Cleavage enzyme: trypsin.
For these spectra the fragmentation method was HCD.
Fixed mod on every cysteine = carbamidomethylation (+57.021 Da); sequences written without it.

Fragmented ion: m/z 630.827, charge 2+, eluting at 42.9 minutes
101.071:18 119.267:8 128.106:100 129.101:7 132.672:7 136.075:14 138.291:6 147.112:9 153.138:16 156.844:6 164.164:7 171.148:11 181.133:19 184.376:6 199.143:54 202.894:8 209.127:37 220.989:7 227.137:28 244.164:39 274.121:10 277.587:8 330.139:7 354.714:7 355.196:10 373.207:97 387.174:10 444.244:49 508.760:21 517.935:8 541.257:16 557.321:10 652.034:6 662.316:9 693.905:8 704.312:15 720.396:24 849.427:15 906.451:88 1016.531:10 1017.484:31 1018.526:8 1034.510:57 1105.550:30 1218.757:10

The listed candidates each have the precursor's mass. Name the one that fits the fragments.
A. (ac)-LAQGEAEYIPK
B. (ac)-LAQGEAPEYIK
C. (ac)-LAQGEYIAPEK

(ac)-LAQGEYIAPEK, option C. Ion types: b and y; matched: 11 for A, 9 for B and 13 for C.

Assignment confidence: 99%
Peak identities: a(1)+ at 128.106; y(3)+ at 373.207; y(8)+ at 906.451; y(9)+ at 1034.510; a(2)+ at 199.143; y(4)+ at 444.244; b(2)-H2O+ at 209.127; y(9)-NH3+ at 1017.484; y(10)+ at 1105.550; b(2)+ at 227.137; y(6)+ at 720.396; y(9)-H2O++ at 508.760; imm Q at 101.071; b(5)+ at 541.257; y(7)+ at 849.427; b(6)+ at 704.312; imm Y at 136.075; y(5)+ at 557.321; b(3)+ at 355.196; y(1)+ at 147.112; y(1)-H2O+ at 129.101